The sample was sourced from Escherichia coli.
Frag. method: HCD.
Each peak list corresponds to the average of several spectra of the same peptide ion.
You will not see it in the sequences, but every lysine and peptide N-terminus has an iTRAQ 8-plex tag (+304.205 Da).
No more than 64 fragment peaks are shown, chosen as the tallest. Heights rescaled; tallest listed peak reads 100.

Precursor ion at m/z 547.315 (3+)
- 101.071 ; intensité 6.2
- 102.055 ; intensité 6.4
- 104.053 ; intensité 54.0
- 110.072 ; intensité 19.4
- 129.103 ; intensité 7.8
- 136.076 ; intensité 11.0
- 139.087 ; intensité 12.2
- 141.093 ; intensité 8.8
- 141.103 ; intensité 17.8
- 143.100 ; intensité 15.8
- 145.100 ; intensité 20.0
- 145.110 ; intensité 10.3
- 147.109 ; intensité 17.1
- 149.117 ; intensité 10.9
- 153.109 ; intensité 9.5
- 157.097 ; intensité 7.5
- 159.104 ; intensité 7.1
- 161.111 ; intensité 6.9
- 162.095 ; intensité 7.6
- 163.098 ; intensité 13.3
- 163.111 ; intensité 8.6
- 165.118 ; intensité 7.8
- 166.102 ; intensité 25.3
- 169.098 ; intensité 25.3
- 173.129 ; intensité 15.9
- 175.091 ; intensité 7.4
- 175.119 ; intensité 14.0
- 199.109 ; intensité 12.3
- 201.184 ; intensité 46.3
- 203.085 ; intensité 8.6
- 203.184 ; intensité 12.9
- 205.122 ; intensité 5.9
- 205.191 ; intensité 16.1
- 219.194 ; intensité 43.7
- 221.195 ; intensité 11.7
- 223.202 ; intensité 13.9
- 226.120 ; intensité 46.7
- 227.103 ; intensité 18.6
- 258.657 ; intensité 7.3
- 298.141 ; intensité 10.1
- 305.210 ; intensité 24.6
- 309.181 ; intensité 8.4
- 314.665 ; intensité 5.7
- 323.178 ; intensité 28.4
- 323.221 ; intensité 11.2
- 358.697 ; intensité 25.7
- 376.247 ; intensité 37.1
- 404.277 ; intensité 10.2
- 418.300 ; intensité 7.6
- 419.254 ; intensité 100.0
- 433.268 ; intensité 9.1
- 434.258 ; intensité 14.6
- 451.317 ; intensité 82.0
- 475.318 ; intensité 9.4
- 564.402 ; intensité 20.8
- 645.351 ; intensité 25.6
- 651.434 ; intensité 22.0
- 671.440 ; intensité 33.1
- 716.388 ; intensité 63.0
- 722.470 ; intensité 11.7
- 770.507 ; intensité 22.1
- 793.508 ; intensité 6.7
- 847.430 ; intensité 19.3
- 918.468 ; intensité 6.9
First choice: NPEAMAASLK
Reliability: confident
Modifications: only the fixed ones; Calculated monoisotopic mass: 1638.9225 Da; Backbone bonds with an ion: 8 of 9; Protein's organism: Escherichia coli
Identified fragments:
- 101.071 ; intensité 6.2 [unassigned]
- 102.055 ; intensité 6.4 [imm E]
- 104.053 ; intensité 54.0 [imm M]
- 110.072 ; intensité 19.4 [unassigned]
- 129.103 ; intensité 7.8 [unassigned]
- 136.076 ; intensité 11.0 [unassigned]
- 139.087 ; intensité 12.2 [unassigned]
- 141.093 ; intensité 8.8 [unassigned]
- 141.103 ; intensité 17.8 [unassigned]
- 143.100 ; intensité 15.8 [unassigned]
- 145.100 ; intensité 20.0 [unassigned]
- 145.110 ; intensité 10.3 [unassigned]
- 147.109 ; intensité 17.1 [unassigned]
- 149.117 ; intensité 10.9 [unassigned]
- 153.109 ; intensité 9.5 [unassigned]
- 157.097 ; intensité 7.5 [unassigned]
- 159.104 ; intensité 7.1 [unassigned]
- 161.111 ; intensité 6.9 [unassigned]
- 162.095 ; intensité 7.6 [unassigned]
- 163.098 ; intensité 13.3 [unassigned]
- 163.111 ; intensité 8.6 [unassigned]
- 165.118 ; intensité 7.8 [unassigned]
- 166.102 ; intensité 25.3 [unassigned]
- 169.098 ; intensité 25.3 [unassigned]
- 173.129 ; intensité 15.9 [unassigned]
- 175.091 ; intensité 7.4 [unassigned]
- 175.119 ; intensité 14.0 [unassigned]
- 199.109 ; intensité 12.3 [unassigned]
- 201.184 ; intensité 46.3 [unassigned]
- 203.085 ; intensité 8.6 [unassigned]
- 203.184 ; intensité 12.9 [unassigned]
- 205.122 ; intensité 5.9 [unassigned]
- 205.191 ; intensité 16.1 [unassigned]
- 219.194 ; intensité 43.7 [unassigned]
- 221.195 ; intensité 11.7 [unassigned]
- 223.202 ; intensité 13.9 [unassigned]
- 226.120 ; intensité 46.7 [unassigned]
- 227.103 ; intensité 18.6 [unassigned]
- 258.657 ; intensité 7.3 [unassigned]
- 298.141 ; intensité 10.1 [PEA internal]
- 305.210 ; intensité 24.6 [intact tag]
- 309.181 ; intensité 8.4 [unassigned]
- 314.665 ; intensité 5.7 [unassigned]
- 323.178 ; intensité 28.4 [unassigned]
- 323.221 ; intensité 11.2 [unassigned]
- 358.697 ; intensité 25.7 [unassigned]
- 376.247 ; intensité 37.1 [unassigned]
- 404.277 ; intensité 10.2 [unassigned]
- 418.300 ; intensité 7.6 [unassigned]
- 419.254 ; intensité 100.0 [b(1)]
- 433.268 ; intensité 9.1 [unassigned]
- 434.258 ; intensité 14.6 [unassigned]
- 451.317 ; intensité 82.0 [y(1)]
- 475.318 ; intensité 9.4 [unassigned]
- 564.402 ; intensité 20.8 [y(2)]
- 645.351 ; intensité 25.6 [b(3)]
- 651.434 ; intensité 22.0 [y(3)]
- 671.440 ; intensité 33.1 [unassigned]
- 716.388 ; intensité 63.0 [b(4)]
- 722.470 ; intensité 11.7 [y(4)]
- 770.507 ; intensité 22.1 [unassigned]
- 793.508 ; intensité 6.7 [y(5)]
- 847.430 ; intensité 19.3 [b(5)]
- 918.468 ; intensité 6.9 [b(6)]